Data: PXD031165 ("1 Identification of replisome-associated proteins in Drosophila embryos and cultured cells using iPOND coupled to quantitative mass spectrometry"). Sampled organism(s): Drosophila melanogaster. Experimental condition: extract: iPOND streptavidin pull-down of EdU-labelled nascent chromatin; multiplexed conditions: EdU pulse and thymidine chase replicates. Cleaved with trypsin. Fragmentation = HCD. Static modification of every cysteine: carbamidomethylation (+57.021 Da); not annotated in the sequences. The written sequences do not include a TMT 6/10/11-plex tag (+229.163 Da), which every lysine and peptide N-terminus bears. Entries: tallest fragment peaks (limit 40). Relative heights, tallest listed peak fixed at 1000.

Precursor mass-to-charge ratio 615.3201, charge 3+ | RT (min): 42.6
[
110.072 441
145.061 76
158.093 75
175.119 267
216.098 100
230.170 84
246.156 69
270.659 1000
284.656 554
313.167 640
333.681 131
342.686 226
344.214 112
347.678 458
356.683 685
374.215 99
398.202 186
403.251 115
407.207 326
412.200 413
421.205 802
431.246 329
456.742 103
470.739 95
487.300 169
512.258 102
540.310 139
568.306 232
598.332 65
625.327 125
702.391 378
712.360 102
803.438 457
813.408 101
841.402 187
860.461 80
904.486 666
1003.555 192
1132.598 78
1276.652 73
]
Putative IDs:
1. NSHGSEVTTSQLQAR (99%)
Elemental formula: C72[13C]4H127N24[15N]O28
Precursor mass error: -0.1 ppm
Cleavages seen: 13 of 14
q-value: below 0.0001
Precursor neutral mass: 1842.938 Da
Explained peaks:
[
110.072 441 <immonium H>
145.061 76 <int(GS)>
158.093 75 <y1-NH3>
175.119 267 <y1>
216.098 100 <int(SQ)>
230.170 84 <intact tag>
246.156 69 <y2>
270.659 1000 <?>
284.656 554 <b3++>
313.167 640 <b4++>
333.681 131 <?>
342.686 226 <?>
344.214 112 <b1>
347.678 458 <b5-H2O++>
356.683 685 <b5++>
374.215 99 <y3>
398.202 186 <?>
403.251 115 <a2>
407.207 326 <?>
412.200 413 <b6-H2O++>
421.205 802 <b6++>
431.246 329 <b2>
456.742 103 <?>
470.739 95 <b7++>
487.300 169 <y4>
512.258 102 <b8-H2O++>
540.310 139 <a3>
568.306 232 <b3>
598.332 65 <y5-NH3>
625.327 125 <b4>
702.391 378 <y6>
712.360 102 <b5>
803.438 457 <y7>
813.408 101 <a6>
841.402 187 <b6>
860.461 80 <?>
904.486 666 <y8>
1003.555 192 <y9>
1132.598 78 <y10>
1276.652 73 <y12>
]